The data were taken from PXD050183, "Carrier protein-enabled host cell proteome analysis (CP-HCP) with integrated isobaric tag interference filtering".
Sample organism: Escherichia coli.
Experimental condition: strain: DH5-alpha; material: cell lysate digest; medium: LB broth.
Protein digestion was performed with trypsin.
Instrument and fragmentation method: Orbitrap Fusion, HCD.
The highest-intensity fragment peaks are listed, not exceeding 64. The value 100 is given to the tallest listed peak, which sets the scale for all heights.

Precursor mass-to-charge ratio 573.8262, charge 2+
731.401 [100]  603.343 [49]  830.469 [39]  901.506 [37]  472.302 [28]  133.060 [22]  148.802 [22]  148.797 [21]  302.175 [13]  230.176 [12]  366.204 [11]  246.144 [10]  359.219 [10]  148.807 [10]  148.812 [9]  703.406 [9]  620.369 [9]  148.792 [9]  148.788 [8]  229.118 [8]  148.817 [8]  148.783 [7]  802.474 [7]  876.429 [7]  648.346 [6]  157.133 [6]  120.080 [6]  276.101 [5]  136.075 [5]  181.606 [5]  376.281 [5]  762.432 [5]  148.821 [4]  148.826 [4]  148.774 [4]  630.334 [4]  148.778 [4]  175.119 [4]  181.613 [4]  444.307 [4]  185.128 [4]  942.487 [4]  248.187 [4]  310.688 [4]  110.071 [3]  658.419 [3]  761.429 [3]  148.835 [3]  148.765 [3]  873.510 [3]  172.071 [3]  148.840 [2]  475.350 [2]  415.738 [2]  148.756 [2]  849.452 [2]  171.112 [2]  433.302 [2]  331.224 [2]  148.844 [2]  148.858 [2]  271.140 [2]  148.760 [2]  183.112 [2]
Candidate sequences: {"(tmt)-EIMQVALN": "99%"}
Modified residues: a TMT 6/10/11-plex tag on the N-terminus
Theoretical neutral mass: 1145.6317 Da
Intensity explained: 56%
Taxon: Escherichia coli
Peptide ends: one end was not made by the enzyme
Order not fixed by the main ion series: none
Fragment ions: 731.401 b4, 603.343 b3, 830.469 b5, 901.506 b6, 472.302 b2, 133.060 y1, 246.144 y2, 359.219 b1, 703.406 a4, 229.118 y2-NH3, 802.474 a5, 157.133 AL-CO internal, 444.307 a2, 185.128 AL internal, 873.510 a6, 171.112 VA internal, 331.224 a1